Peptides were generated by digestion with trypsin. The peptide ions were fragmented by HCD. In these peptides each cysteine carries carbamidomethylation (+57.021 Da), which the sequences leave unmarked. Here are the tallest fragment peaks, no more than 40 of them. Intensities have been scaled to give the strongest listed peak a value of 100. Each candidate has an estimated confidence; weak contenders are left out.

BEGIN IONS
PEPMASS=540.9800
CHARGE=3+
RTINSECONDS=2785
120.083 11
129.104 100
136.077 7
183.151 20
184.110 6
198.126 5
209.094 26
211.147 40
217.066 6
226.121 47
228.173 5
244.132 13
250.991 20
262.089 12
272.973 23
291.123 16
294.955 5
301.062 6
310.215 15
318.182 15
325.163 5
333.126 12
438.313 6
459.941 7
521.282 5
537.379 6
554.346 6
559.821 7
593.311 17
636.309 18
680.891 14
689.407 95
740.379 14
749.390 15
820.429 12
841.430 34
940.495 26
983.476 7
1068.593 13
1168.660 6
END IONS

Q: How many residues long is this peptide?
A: The peptide is 14 residues long.

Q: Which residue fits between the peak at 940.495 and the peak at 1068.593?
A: For a gap of 128.098, the match is lysine (K), with residue mass 128.095.

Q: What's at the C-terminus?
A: Lysine, i.e. K.

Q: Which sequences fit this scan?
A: DKPLVKVTFFQNGK - 0.99

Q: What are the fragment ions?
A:
318.182 → y3
593.311 → y5
740.379 → y6
841.430 → y7
940.495 → y8
1068.593 → y9
689.407 → y12++
459.941 → y12+++
244.132 → b2
129.104 → y1-H2O
680.891 → y12-NH3++
226.121 → b2-H2O
183.151 → int PL-CO
211.147 → int PL
228.173 → int VK
310.215 → int PLV
438.313 → int KPLV
537.379 → int PLVKV
120.083 → F immonium